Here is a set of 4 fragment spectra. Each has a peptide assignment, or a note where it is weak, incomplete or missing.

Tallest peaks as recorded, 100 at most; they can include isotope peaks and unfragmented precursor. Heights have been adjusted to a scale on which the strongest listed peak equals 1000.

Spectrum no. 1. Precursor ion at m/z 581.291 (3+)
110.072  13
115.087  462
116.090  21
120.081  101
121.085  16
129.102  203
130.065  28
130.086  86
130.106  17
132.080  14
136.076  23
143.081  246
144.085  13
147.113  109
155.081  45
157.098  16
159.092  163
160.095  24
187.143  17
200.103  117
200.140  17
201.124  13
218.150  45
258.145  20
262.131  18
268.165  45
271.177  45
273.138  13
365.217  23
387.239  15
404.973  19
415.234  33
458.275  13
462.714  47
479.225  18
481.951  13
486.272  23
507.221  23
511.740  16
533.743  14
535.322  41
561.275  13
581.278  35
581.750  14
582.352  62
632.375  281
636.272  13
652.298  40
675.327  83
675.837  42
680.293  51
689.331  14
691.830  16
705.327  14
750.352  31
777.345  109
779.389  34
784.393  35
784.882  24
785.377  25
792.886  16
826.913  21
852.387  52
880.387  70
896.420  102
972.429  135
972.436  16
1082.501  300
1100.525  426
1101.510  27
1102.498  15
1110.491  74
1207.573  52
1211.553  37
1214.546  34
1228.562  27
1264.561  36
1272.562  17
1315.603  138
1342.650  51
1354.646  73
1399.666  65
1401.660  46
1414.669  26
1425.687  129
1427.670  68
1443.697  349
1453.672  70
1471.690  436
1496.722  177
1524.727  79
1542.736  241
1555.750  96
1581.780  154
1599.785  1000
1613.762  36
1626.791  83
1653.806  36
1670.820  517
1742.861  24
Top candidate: AAGVTIEPFWPGLFAK, carrying a calcium ion in place of two protons (+37.947 Da) at an undetermined site, probable
Peak assignments: 115.087 [a2] | 116.090 [a2 13C] | 120.081 [imm F] | 121.085 [imm F 13C] | 129.102 [y1-H2O] | 130.086 [y1-NH3] | 130.106 [y1-H2O 13C] | 143.081 [b2] | 144.085 [b2 13C] | 147.113 [y1] | 155.081 [int(PG)] | 157.098 [int(GV)] | 159.092 [imm W] | 160.095 [imm W 13C] | 200.103 [b3] | 200.140 [y2-H2O] | 201.124 [y2-NH3] | 218.150 [y2] | 258.145 [int(GVT)] | 268.165 [y5++] | 365.217 [y3] | 415.234 [int(PGLF)] | 486.272 [int(PGLFA)] | 535.322 [y5] | 632.375 [y6] | 652.298 [a7] | 680.293 [b7] | 777.345 [b8] | 826.913 [y15-H2O++] | 1082.501 [a10] | 1110.491 [b10] | 1211.553 [y10-H2O] | 1264.561 [b12] | 1342.650 [y11] | 1425.687 [y12-H2O] | 1443.697 [y12] | 1496.722 [a14] | 1524.727 [b14] | 1581.780 [y14-H2O] | 1599.785 [y14] | 1653.806 [y15-NH3] | 1670.820 [y15]

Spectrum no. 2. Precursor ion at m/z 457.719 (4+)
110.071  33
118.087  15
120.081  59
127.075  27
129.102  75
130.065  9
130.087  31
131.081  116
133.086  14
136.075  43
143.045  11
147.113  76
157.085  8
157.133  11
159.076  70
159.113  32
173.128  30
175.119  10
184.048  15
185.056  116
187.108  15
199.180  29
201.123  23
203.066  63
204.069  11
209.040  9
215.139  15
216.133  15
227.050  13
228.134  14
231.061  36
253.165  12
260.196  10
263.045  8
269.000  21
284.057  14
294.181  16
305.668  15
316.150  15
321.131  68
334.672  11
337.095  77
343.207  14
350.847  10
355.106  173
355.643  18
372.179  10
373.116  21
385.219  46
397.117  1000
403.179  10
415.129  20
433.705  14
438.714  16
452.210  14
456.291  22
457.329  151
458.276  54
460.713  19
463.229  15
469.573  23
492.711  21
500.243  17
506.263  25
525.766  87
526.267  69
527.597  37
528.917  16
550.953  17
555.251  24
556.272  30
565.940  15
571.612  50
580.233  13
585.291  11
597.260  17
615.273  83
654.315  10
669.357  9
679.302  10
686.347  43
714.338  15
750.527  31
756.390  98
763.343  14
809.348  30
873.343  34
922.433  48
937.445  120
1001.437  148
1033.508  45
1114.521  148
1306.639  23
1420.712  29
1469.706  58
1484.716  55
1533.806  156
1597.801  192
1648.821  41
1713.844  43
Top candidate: no peptide assigned

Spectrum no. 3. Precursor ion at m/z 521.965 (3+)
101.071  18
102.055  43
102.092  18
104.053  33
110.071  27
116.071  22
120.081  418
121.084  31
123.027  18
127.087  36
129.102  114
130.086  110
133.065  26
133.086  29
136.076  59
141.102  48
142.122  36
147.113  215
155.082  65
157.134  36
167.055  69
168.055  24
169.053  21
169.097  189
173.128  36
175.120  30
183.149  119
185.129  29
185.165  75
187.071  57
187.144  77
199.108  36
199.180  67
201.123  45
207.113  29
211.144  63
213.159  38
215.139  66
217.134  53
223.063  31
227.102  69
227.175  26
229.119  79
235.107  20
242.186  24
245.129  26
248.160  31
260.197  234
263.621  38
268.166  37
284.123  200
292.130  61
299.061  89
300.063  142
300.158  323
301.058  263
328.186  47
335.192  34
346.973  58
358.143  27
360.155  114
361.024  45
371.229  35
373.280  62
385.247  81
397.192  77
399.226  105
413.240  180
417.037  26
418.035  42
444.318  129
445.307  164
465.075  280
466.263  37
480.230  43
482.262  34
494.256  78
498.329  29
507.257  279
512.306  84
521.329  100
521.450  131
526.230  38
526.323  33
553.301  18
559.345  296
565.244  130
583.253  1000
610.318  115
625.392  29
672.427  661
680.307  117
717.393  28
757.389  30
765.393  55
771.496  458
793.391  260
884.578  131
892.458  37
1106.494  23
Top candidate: PAMPEGPLVLDALLK, confident
Modified residues: none; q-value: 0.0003; Residues the ladder does not order: P1-A2, M3-P4
Peak assignments: 102.055 [imm E] | 104.053 [imm M] | 127.087 [int(GP-CO)] | 129.102 [y1-H2O] | 130.086 [y1-NH3] | 141.102 [a2] | 147.113 [y1] | 155.082 [int(GP)] | 157.134 [int(AL-CO)] | 169.097 [b2] | 183.149 [int(PL-CO)] | 185.129 [int(AL)] | 185.165 [int(LV-CO)] | 187.071 [int(EG)] | 187.144 [y3++] | 199.108 [int(PE-CO)] | 199.180 [int(LL-CO)] | 201.123 [int(LD-CO)] | 211.144 [int(PL)] | 213.159 [int(LV)] | 227.102 [int(PE)] | 227.175 [int(LL)] | 229.119 [int(LD)] | 242.186 [y2-H2O] | 260.197 [y2] | 268.166 [int(GPL)] | 284.123 [int(PEG)] | 328.186 [int(VLD)] | 358.143 [int(MPE)] | 373.280 [y3] | 397.192 [b4] | 399.226 [int(VLDA)] | 413.240 [int(LDAL)] | 444.318 [y4] | 526.230 [b5] | 559.345 [y5] | 565.244 [b6-H2O] | 583.253 [b6] | 672.427 [y6] | 680.307 [b7] | 765.393 [a8] | 771.496 [y7] | 793.391 [b8] | 884.578 [y8] | 892.458 [b9]

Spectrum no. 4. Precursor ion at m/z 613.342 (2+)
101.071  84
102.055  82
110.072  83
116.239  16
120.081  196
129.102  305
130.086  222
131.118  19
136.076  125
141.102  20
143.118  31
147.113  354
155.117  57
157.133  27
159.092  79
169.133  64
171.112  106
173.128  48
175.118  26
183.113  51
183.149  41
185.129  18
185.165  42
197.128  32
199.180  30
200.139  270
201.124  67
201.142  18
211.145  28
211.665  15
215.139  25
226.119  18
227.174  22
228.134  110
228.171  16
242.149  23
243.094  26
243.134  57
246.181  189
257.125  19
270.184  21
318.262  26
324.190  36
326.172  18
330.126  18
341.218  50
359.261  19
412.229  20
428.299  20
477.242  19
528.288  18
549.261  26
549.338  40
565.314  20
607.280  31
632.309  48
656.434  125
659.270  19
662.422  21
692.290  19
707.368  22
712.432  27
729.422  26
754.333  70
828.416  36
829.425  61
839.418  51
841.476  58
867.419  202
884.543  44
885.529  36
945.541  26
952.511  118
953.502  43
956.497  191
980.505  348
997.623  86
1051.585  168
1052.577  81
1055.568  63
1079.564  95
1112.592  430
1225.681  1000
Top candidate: IGVDEFALLVK plus a sodium ion in place of a proton (+21.982 Da), site not determined, probable
Peak assignments: 120.081 [imm F] | 129.102 [y1-H2O] | 130.086 [y1-NH3] | 143.118 [a2] | 147.113 [y1] | 171.112 [b2] | 228.171 [y2-H2O] | 246.181 [y2] | 270.184 [b3] | 359.261 [y3] | 412.229 [y7-H2O++] | 528.288 [y9++] | 754.333 [b7] | 839.418 [a8] | 841.476 [y7] | 867.419 [b8] | 952.511 [a9] | 956.497 [y8] | 980.505 [b9] | 1055.568 [y9] | 1079.564 [b10] | 1112.592 [y10] | 1225.681 [precursor]

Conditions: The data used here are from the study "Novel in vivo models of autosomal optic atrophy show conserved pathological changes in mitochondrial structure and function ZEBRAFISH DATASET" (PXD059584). The biological source of the sample is Danio rerio. The digest was prepared with trypsin. Instrument: Q Exactive. Multiply charged fragments may be listed at their singly charged m/z, since the data were charge-deconvoluted.